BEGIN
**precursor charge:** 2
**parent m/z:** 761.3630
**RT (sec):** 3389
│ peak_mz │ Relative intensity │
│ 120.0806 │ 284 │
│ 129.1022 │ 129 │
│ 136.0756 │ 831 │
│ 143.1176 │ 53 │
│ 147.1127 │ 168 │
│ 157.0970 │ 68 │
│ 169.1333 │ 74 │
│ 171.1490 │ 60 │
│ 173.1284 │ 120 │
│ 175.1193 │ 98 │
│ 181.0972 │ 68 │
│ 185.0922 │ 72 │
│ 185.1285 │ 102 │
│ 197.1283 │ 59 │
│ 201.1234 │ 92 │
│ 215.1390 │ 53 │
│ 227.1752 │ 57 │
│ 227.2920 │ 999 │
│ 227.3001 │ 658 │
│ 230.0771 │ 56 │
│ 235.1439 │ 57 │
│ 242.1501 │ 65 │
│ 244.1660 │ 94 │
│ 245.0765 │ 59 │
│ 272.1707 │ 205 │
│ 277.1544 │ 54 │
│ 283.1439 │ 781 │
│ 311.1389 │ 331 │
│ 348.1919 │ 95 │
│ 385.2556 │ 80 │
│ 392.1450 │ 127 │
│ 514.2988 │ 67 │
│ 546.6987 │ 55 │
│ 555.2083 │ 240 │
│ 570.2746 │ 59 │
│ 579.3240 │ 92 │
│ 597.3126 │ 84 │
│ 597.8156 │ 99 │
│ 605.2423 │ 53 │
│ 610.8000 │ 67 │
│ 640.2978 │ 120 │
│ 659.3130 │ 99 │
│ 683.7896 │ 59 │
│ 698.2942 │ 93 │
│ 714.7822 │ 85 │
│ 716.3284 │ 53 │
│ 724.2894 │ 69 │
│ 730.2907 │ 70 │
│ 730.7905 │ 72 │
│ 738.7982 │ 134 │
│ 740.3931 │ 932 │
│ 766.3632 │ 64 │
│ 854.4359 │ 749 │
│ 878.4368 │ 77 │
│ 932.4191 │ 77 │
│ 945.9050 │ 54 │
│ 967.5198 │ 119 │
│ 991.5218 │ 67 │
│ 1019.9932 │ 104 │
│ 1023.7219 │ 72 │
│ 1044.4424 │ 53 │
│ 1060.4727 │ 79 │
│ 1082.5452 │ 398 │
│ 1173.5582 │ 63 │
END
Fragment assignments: F immonium at 120.0806, Y immonium at 136.0756, y1 at 175.1193, internal ED at 245.0765, y2 at 272.1707, a2 at 283.1439, b2 at 311.1389, y3 at 385.2556, internal FED at 392.1450, y4 at 514.2988, b4 at 555.2083, y6 at 740.3931, y7 at 854.4359, y8 at 967.5198, y9 at 1082.5452
Suggested sequence: YFEDINPEELPR, probability 0.99
Chemical formula: C69H100N16O23
Monoisotopic mass: 1520.7147 Da
Mass error: -2.2 ppm
Bonds covered: 9 of 11
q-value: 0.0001
Order taken from the database: Y1-F2, P7-E8

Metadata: Taxonomy: Homo sapiens. Digested with trypsin. Setup: Orbitrap Exploris 480, HCD.